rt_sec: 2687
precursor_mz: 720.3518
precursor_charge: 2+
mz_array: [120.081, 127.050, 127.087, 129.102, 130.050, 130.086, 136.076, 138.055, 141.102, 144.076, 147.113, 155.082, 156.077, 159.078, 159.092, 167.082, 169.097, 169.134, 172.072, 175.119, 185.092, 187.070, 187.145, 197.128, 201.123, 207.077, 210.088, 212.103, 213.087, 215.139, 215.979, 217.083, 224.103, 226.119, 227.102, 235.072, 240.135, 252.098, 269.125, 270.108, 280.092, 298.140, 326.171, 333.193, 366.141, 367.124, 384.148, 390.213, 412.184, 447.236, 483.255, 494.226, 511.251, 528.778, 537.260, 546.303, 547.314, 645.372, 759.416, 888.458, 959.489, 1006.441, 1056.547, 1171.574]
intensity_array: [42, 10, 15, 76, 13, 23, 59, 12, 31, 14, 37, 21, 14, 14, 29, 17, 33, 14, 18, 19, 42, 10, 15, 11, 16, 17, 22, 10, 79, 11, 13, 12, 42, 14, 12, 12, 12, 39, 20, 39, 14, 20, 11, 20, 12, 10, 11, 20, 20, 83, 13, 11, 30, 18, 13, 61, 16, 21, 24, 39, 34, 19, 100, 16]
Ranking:
1. NGPDPAENVVGGWK - confident
Mods: none
Error: +3.4 ppm
Matched intensity: 66%
Observed mass: 1438.689 Da
Specificity: one end was not made by the enzyme
Residues the ladder does not order: N1-G2
Assigned peaks:
  147.113 y1
  333.193 y2
  390.213 y3
  447.236 y4
  546.303 y5
  645.372 y6
  759.416 y7
  888.458 y8
  959.489 y9
  1056.547 y10
  528.778 y10(2+)
  1171.574 y11
  172.072 b2
  269.125 b3
  384.148 b4
  129.102 y1-H2O
  130.086 y1-NH3
  252.098 b3-NH3
  366.141 b4-H2O
  367.124 b4-NH3
  144.076 a2
  127.087 int GP-CO
  141.102 int PA-CO
  155.082 int GP
  169.097 int PA
  185.092 int PD-CO
  213.087 int PD
  270.108 int GPD
  298.140 int PAE
  412.184 int PAEN
  511.251 int PAENV
  159.092 immonium W

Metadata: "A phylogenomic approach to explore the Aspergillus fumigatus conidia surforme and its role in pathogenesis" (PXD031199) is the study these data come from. Trypsin shaving of the conidial surface of four Aspergillus species (A. fumigatus, A. fischeri, A. oerlinghausenensis, A. lentulus) in resting and swollen (4 h germinated) conidia. The aim is to find surface proteins unique to A. fumigatus. Three biological replicates per species. Sample conditions: material: conidial surface peptides (trypsin shaving); medium: potato dextrose agar. The proteins had been digested by trypsin. The mass spectrometer used for acquisition was Q Exactive HF.